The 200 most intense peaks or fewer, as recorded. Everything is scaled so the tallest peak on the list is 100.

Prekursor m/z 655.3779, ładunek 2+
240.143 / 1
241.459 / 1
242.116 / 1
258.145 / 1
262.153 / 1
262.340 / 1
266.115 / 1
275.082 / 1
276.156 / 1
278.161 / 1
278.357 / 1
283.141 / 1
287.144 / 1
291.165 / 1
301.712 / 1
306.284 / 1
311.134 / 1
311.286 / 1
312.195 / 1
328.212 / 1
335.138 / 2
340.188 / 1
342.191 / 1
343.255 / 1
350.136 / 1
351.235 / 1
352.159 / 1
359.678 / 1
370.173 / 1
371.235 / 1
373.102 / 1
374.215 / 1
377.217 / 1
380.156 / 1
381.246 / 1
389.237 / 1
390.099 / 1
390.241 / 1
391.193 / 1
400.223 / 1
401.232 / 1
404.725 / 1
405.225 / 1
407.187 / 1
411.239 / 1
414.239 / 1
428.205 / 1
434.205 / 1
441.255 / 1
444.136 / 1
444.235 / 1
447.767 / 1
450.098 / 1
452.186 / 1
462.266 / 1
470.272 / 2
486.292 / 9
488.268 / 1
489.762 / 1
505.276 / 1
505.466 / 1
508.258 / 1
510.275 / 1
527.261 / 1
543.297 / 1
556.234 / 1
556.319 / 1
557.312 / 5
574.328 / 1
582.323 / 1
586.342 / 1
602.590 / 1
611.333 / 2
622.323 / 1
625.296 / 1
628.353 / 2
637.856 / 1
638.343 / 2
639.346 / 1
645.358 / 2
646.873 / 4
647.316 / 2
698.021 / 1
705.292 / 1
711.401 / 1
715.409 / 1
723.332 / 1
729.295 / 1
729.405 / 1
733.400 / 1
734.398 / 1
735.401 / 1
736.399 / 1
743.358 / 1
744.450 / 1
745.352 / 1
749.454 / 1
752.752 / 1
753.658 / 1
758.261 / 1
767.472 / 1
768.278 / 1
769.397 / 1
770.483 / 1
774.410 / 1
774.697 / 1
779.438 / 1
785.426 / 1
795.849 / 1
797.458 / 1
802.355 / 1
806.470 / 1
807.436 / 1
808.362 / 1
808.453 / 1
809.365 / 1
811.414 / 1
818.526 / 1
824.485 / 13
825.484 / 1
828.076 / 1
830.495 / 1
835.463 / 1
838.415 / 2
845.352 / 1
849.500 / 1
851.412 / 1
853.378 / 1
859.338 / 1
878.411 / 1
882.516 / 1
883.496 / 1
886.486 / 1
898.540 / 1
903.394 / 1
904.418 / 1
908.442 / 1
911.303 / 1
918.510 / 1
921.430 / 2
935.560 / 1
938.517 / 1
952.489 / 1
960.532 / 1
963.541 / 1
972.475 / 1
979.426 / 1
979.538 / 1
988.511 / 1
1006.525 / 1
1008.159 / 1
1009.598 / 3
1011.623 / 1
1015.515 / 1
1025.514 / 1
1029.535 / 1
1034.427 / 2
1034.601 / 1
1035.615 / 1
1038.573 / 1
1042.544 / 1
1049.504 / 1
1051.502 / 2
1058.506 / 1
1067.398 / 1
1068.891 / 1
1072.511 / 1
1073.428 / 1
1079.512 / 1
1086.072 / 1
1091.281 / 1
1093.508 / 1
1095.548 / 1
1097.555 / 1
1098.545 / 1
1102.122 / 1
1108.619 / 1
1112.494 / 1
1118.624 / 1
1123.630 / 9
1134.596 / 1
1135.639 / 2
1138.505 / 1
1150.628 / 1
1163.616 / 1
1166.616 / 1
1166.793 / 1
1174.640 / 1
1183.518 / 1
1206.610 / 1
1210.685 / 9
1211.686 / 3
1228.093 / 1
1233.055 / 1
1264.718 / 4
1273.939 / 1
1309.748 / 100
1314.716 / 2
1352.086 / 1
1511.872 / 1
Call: VSNK(+57.02)GLPAPIEK
Est. probability: 90%
Error: +0.8 ppm | Explained intensity: 62% | Bond coverage: 10 of 11 | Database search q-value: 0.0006 | Organism: Homo sapiens | Stretches of unproven order: L6-P7
Peak annotations: y2-H2O 258.145, y2 276.156, b3-H2O 283.141, int PIE 340.188, y3-H2O 371.235, b7^2 377.217, y3 389.237, y3 M+1 390.241, int NK(+57.02)GL 470.272, y4 486.292, b5 543.297, b11^2 582.323, precursor-NH3^2 646.873, y7-H2O 749.454, y7 767.472, y8-H2O 806.470, b8-NH3 807.436, y8 824.485, y8 M+1 825.484, y9 1009.598, b10 1034.601, y10 1123.630, y11 1210.685, y11 M+1 1211.686, precursor 1309.748

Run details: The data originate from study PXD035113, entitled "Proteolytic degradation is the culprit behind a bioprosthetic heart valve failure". Organism of origin: Homo sapiens. The digestion used trypsin. Which instrument? maXis.